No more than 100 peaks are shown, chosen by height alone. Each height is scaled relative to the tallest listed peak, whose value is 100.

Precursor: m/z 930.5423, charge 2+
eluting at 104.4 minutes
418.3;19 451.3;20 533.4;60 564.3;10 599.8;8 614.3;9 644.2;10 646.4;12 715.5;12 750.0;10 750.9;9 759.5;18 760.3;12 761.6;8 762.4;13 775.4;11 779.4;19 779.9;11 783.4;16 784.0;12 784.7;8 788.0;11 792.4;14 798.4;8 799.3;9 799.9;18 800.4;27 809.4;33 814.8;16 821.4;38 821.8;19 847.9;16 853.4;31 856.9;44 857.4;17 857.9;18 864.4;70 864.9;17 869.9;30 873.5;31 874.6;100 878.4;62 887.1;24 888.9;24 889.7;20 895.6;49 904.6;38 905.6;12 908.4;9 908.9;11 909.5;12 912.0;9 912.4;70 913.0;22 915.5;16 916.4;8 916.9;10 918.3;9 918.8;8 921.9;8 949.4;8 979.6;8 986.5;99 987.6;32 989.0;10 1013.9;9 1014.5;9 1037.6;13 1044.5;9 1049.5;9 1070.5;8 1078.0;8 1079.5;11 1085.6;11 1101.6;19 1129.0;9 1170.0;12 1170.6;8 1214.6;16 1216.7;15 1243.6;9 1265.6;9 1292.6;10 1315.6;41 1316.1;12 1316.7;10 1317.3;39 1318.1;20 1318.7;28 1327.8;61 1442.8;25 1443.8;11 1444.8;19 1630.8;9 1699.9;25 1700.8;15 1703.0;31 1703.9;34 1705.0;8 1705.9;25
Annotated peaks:
418.3 b1
533.4 b2
644.2 y5
646.4 b3
715.5 y6
759.5 b4
760.3 b4 iso1
873.5 y8
874.6 b5
986.5 y9
1101.6 y10
1214.6 y11
1216.7 b9
1327.8 y12
1442.8 y13
1443.8 y13 iso1
1444.8 b11
Interpretation: (tmtpro)-LDLLDLGTAVEQLR, confident
Precursor error: +0.6 ppm; Matched intensity: 26%; Backbone bonds with an ion: 9 of 13

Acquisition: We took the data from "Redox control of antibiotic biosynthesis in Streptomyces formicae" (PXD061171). The origin of the sample is Streptomyces formicae. Sample conditions: material: whole-cell biomass; medium: SFM agar; time: 5 days growth. Proteolytic enzyme: trypsin. How were the spectra acquired? On Orbitrap Eclipse, using CID. Fragment tolerance: 0.5 m/z.